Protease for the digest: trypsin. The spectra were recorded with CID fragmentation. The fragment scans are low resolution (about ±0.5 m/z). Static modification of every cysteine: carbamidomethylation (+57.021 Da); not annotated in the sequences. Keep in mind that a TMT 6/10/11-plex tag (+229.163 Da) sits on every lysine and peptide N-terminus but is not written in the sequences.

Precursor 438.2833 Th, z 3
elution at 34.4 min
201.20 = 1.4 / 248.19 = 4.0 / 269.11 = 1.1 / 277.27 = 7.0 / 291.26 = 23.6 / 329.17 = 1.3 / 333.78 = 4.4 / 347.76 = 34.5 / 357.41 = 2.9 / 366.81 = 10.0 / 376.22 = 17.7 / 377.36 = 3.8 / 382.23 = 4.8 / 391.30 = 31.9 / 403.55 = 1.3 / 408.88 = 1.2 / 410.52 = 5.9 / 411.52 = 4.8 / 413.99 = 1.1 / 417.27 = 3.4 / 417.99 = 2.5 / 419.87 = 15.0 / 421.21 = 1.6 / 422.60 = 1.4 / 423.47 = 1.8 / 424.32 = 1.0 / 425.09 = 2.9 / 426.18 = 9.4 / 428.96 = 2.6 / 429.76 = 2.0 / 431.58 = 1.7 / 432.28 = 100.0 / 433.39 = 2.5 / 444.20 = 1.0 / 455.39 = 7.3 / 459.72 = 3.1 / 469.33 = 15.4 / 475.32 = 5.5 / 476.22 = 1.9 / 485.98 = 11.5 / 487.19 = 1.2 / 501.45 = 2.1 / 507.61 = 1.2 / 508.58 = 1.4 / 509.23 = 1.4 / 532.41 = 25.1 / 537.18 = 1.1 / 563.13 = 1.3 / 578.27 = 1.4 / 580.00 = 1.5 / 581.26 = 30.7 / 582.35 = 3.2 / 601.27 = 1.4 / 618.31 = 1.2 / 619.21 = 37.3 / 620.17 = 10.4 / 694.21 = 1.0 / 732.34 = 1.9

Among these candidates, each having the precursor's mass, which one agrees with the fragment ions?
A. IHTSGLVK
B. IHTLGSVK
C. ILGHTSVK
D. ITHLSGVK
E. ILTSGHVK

ITHLSGVK, listed as D. b and y ions matched: 10 for A, 13 for B, 6 for C, 15 for D and 6 for E.

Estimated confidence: 0.99
Peak annotations:
| m/z | ion |
|---|---|
| 432.28 | parent-H2O 3+ |
| 619.21 | y_4 |
| 347.76 | b_4 2+ |
| 391.30 | b_5 2+ |
| 581.26 | b_3 |
| 532.41 | y_3 |
| 291.26 | b_3 2+ |
| 376.22 | y_1 |
| 469.33 | b_7 2+ |
| 419.87 | b_6 2+ |
| 485.98 | y_7 2+ |
| 620.17 | y_4 isotope |
| 366.81 | y_5 2+ |
| 426.18 | b_2-H2O or y_6-H2O 2+ |
| 475.32 | y_2 |
| 382.23 | b_5-H2O 2+ |
| 377.36 | y_1 isotope |
| 582.35 | b_3 isotope |
| 476.22 | y_2 isotope |